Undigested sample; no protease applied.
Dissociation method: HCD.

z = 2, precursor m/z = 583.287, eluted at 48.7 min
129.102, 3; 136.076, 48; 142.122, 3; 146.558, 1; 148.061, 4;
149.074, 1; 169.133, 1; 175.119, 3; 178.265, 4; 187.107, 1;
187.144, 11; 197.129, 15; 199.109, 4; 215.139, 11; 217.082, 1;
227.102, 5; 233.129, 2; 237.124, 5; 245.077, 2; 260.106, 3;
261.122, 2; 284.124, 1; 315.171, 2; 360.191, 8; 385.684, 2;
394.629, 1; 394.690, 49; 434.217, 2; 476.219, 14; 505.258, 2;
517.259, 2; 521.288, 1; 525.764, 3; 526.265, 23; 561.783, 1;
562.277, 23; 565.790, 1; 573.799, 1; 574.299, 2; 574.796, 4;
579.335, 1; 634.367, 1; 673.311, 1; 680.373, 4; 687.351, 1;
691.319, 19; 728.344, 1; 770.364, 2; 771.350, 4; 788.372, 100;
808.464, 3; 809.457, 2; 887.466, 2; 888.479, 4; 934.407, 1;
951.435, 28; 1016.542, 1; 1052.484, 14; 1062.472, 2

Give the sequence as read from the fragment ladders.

The neutral mass calculated from the precursor m/z 583.287 and charge 2+ is 1164.559 Da.

Here is the y series, read from the C-terminus and starting from water plus a proton (19.018):
y1 175.119: +156.101 = R
y3 434.217: +259.098 = possibly C + R, or M + Q
y4 505.258: +71.041 = A
y5 562.277: +57.019 = G
y6 691.319: +129.042 = E
y7 788.372: +97.053 = P
y8 951.435: +163.063 = Y
y9 1052.484: +101.049 = T
Interval from the last y ion to the full peptide (MH+): 113.08 = L/I

Result: LTYPEGA(259.098 Da)R, incomplete where a mass is shown. L stands for leucine or isoleucine, which have the same mass.

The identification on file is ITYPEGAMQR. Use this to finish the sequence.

MQ accounts for the 259.098 gap (calc. 259.099).
The peptide's calculated mass is 1164.560 Da.

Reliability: very high
Peak annotations:
136.076	imm Y
175.119	y1
187.144	a2
197.129	b2-H2O
199.109	int PE-CO
215.139	b2
227.102	int PE
233.129	int YP-CO
260.106	int MQ
261.122	int YP
284.124	int PEG
360.191	b3-H2O
385.684	y7-H2O 2+
394.690	y7 2+
434.217	y3
476.219	y8 2+
505.258	y4
562.277	y5
673.311	y6-H2O
691.319	y6
770.364	y7-H2O
771.350	y7-NH3
788.372	y7
934.407	y8-NH3
951.435	y8
1052.484	y9